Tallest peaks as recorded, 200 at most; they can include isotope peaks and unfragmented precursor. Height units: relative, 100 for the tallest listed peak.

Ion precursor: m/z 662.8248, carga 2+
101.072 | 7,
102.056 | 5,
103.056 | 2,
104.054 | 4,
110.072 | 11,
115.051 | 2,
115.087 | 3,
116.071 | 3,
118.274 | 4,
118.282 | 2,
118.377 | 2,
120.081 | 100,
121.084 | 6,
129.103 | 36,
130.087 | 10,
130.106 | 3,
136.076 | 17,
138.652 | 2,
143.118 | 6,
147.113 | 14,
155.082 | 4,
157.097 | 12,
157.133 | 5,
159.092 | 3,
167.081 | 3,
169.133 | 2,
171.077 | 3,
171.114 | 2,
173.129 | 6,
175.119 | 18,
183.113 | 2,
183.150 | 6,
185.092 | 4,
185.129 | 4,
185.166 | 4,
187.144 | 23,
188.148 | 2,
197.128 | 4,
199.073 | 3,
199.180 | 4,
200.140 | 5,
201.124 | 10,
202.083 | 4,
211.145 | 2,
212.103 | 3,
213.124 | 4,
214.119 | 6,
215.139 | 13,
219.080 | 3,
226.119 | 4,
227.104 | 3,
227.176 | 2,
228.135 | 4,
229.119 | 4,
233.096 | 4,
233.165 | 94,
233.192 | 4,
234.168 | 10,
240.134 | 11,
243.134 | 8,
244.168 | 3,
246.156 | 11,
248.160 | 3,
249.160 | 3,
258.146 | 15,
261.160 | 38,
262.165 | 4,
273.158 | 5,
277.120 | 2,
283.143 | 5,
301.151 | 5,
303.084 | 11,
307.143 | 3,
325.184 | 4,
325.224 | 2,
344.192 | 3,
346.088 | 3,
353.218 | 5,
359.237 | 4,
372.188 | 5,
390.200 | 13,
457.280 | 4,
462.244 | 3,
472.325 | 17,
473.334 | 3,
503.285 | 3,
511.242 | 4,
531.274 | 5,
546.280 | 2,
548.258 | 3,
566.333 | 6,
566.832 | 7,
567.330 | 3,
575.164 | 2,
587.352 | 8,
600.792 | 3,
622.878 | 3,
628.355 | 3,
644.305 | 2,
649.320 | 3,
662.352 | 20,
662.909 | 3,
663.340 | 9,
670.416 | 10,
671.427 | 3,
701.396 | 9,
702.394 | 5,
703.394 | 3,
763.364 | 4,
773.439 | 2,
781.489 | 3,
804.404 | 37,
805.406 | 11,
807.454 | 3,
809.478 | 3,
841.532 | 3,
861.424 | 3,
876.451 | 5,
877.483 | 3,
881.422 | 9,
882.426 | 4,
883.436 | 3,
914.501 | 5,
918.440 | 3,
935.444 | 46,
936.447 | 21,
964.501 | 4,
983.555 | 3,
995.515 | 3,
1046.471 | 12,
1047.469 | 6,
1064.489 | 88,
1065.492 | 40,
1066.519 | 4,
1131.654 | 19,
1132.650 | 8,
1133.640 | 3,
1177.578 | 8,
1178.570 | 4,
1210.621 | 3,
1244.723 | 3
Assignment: FLEMCNDLLAR
ID confidence: secure, 99%
Modifications: none | Formula: C57H93N15O17S2 | Precursor error: +2.7 ppm | Backbone bonds with an ion: 10 of 10 | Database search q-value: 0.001 | Protein match: Heat shock 70 kDa protein 4 (HSPA4, P34932) | Neutral mass: 1323.635 Da | Residues whose order the peaks leave open: none
Ion assignments: 120.081 imm F, 233.165 a2, 1064.489 y9, 935.444 y8, 1065.492 y9 iso1, 261.160 b2, 804.404 y7, 936.447 y8 iso1, 175.119 y1, 472.325 y4, 390.200 b3, 215.139 int LE-CO, 1046.471 y9-H2O, 805.406 y7 iso1, 246.156 y2, 234.168 a2 iso1, 201.124 int DL-CO, 701.396 y6, 1177.578 y10, 243.134 int LE, 587.352 y5, 121.084 imm F iso1, 1047.469 y9-H2O iso1, 157.133 int LA-CO, 102.056 imm E, 702.394 y6 iso1, 372.188 b3-H2O, 199.180 int LL-CO, 104.054 imm M, 359.237 y3, 229.119 int DL, 262.165 b2 iso1, 185.129 int LA, 703.394 y6 iso2, 227.176 int LL

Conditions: Species: Homo sapiens. Recorded for this sample: material: brain tissue; clinical group: idiopathic Parkinson's disease. The proteins had been digested by trypsin. Fragment spectra were generated by HCD and measured on Q Exactive HF.